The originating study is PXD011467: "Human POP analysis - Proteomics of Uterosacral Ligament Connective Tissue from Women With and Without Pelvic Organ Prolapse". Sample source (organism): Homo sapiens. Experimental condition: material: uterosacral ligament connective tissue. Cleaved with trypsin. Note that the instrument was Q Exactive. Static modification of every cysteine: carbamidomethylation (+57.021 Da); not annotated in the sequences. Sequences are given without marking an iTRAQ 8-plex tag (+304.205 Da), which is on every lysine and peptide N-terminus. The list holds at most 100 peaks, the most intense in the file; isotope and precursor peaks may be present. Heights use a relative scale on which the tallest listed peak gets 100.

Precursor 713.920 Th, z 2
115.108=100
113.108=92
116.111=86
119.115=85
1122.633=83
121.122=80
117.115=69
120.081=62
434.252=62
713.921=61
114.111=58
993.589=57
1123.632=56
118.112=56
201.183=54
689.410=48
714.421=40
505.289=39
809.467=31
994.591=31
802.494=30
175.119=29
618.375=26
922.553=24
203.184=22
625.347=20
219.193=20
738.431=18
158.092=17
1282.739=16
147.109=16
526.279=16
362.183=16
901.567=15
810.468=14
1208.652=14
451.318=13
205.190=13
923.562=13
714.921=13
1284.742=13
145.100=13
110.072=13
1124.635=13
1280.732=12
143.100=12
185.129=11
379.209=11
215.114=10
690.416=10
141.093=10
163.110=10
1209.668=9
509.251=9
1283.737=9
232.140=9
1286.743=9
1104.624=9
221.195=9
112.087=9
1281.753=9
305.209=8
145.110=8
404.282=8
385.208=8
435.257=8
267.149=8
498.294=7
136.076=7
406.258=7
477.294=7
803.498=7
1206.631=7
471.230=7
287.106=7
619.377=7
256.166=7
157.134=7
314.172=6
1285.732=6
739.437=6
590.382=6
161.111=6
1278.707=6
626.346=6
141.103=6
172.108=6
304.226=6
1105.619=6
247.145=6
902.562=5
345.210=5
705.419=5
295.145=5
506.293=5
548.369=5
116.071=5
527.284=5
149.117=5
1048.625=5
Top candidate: EALAIVFFGR
Certainty: very high, 99%
PTMs: only the fixed ones
Theoretical neutral mass: 1425.8287 Da
Bonds covered: 9 of 9
Taxon: Homo sapiens
Assigned peaks:
175.119,y1
232.140,y2
379.209,y3
526.279,y4
625.347,y5
738.431,y6
809.467,y7
922.553,y8
993.589,y9
434.252,b1
505.289,b2
618.375,b3
689.410,b4
802.494,b5
901.567,b6
1048.625,b7
158.092,y1-17
215.114,y2-17
362.183,y3-17
509.251,y4-17
406.258,a1
477.294,a2
590.382,a3
705.419,p-17^2
713.921,p^2
157.134,internal-AL-28
185.129,internal-AL
247.145,internal-VF
256.166,internal-ALA
267.149,internal-FF-28
295.145,internal-FF
112.087,immonium R-17
113.108,reporter
114.111,reporter
115.108,reporter
116.111,reporter
117.115,reporter
118.112,reporter
119.115,reporter
121.122,reporter
435.257,b1+i
506.293,b2+i
527.284,y4+i
619.377,b3+i
626.346,y5+i
690.416,b4+i
714.421,p^2+i
714.921,p^2+2i
739.437,y6+i
803.498,b5+i
810.468,y7+i
923.562,y8+i
994.591,y9+i